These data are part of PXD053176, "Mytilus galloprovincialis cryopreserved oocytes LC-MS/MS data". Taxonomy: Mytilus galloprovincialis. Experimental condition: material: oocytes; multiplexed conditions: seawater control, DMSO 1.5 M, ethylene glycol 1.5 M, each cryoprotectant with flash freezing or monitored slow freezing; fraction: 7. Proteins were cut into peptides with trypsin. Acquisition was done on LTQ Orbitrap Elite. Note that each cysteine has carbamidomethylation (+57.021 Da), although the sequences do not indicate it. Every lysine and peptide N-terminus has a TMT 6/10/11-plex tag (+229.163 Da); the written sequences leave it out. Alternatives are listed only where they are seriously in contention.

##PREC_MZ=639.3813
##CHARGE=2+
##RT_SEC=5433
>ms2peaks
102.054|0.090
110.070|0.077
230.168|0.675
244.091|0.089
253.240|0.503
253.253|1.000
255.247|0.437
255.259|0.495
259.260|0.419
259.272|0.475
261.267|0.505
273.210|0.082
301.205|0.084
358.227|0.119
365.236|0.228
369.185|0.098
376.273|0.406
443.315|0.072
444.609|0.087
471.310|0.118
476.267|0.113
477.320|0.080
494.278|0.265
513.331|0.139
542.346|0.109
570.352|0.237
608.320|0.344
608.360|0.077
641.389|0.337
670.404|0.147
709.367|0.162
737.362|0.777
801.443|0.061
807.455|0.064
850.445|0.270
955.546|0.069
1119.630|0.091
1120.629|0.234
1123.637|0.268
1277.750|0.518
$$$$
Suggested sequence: AGLAQMTK (confidence 90%)
Molecular formula: C50[13C]8H102N12[15N]2O15S | Precursor mass error: -7.7 ppm | Matched intensity: 25% | Bond coverage: 7 of 7 | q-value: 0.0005 | Observed mass: 1276.748 Da | Residues the ladder does not order: none
Labelled peaks: tag ion = 230.168, a1 = 273.210, b1 = 301.205, b2 = 358.227, y1 = 376.273, a3 = 443.315, b3 = 471.310, y2 = 477.320, b4 = 542.346, y3 = 608.360, b5 = 670.404, b6 = 801.443, y5 = 807.455, p = 1277.750
Likely also present: YTNELISNIAGHK, charge 3, m/z 640.03; its peaks: b2 = 494.278, y2 = 513.331, y3 = 570.352, b3 = 608.320, y4 = 641.389, b4 = 737.362, b5 = 850.445, y7 = 955.546